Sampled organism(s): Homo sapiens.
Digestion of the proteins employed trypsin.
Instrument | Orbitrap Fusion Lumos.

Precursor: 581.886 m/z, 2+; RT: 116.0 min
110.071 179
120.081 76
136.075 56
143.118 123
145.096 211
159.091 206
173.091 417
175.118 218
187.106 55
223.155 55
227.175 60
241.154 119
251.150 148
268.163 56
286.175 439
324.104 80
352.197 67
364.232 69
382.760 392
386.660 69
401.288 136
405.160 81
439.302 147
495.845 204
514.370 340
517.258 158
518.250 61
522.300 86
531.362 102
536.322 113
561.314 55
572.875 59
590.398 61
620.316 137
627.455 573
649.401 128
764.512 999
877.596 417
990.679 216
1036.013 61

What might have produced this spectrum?
TALLHLLLLR
Chance of being right: 0.99
Other possibilities: none

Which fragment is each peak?
764.512 [y6] | 627.455 [y5] | 286.175 [b3] | 173.091 [b2] | 877.596 [y7] | 382.760 [y6²⁺] | 514.370 [y4] | 175.118 [y1] | 990.679 [y8] | 145.096 [a2] | 495.845 [y8²⁺] | 110.071 [Imm-H] | 251.150 [int. LH] | 439.302 [y7²⁺] | 401.288 [y3] | 649.401 [b6] | 536.322 [b5] | 531.362 [y9²⁺] | 364.232 [int. LLH] | 227.175 [int. LL] | 572.875 [precursor-H2O²⁺] | 268.163 [b3-H2O] | 223.155 [int. LH-CO]

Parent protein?
Inositol 1,4,5-trisphosphate receptor-interacting protein (ITPRIP, Q8IWB1), residues 435 to 444.

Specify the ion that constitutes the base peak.
Ion: y6. m/z: 764.512. Corresponds to the last 6 residues (HLLLLR), charge 1+.